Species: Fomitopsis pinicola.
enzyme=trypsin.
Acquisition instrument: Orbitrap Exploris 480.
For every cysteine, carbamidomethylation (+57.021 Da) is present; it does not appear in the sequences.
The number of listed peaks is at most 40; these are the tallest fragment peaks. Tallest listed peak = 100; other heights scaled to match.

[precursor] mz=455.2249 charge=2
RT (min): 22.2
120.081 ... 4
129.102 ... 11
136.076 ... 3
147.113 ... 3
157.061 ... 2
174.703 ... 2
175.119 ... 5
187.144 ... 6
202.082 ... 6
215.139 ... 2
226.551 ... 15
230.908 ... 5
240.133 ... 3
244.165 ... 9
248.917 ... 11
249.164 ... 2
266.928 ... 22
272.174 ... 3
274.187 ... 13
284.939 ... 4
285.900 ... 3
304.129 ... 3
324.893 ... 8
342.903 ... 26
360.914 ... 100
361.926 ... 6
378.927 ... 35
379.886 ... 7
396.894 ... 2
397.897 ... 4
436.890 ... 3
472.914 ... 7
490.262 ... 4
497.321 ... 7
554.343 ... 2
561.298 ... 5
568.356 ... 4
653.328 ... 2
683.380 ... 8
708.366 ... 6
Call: SNFATDVR (probable)
PTMs: none | Theoretical neutral mass: 908.4352 Da | Error: +0.1 ppm | Matched intensity: 11% | Bonds covered: 5 of 7 | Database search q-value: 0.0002 | Neutral mass: 908.435 Da
Annotated peaks:
mz,ion
175.119,y1 +R
274.187,y2 +V
490.262,y4 +TD
561.298,y5 +A
708.366,y6 +F
202.082,b2 +SN
120.081,immonium F
Another precursor seems to contribute: IRGINEIAPKPR, 3+, precursor 455.28. Ions: y2 272.174, y4 497.321, b5 554.343, y5 568.356, b6 683.380